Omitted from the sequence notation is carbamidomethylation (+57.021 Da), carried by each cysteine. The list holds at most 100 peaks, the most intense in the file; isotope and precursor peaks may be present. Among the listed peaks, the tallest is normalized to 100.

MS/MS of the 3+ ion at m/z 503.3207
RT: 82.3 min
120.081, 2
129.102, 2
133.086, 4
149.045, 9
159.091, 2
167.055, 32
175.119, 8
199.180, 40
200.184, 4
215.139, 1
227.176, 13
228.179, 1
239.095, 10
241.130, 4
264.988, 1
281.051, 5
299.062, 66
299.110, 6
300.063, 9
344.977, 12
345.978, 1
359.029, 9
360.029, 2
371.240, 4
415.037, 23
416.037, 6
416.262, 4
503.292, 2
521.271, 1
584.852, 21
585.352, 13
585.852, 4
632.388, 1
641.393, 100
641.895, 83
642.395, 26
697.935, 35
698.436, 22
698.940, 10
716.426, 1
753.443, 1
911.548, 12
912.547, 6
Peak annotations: 175.119 (y1) | 416.262 (y3) | 911.548 (y7) | 584.852 (y9 2+) | 641.393 (y10 2+) | 697.935 (y11 2+) | 227.176 (b2) | 632.388 (y10-H2O 2+) | 199.180 (a2) | 215.139 (int. IT) | 371.240 (int. ITR) | 159.091 (imm. W) | 200.184 (a2 iso1) | 228.179 (b2 iso1) | 585.352 (y9 2+ iso1) | 585.852 (y9 2+ iso2) | 641.895 (y10 2+ iso1) | 642.395 (y10 2+ iso2) | 698.436 (y11 2+ iso1) | 698.940 (y11 2+ iso2) | 912.547 (y7 iso1)
Peptide candidates: {"LLITRPVWLQLR": "confident"}
PTMs: none | Elemental formula: C72H122N20O15 | Calculated mass: 1506.9399 Da | Precursor mass error: +0.3 ppm | Intensity explained: 66% | Protein: Ras and Rab interactor 1 (Rin1, Q921Q7) | Residues: 61-72 | Protein's organism: Mus musculus | Neutral mass: 1506.940 Da

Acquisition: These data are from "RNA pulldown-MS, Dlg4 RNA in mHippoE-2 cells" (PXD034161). In terms of species, the sample is from Mus musculus. Sample details: strain: mHippoE-2; material: hippocampal cell line lysate; extract: RNA pulldown, streptavidin-agarose, biotin elution. The digesting enzyme was trypsin. Tandem mass spectra were obtained on Q Exactive HF.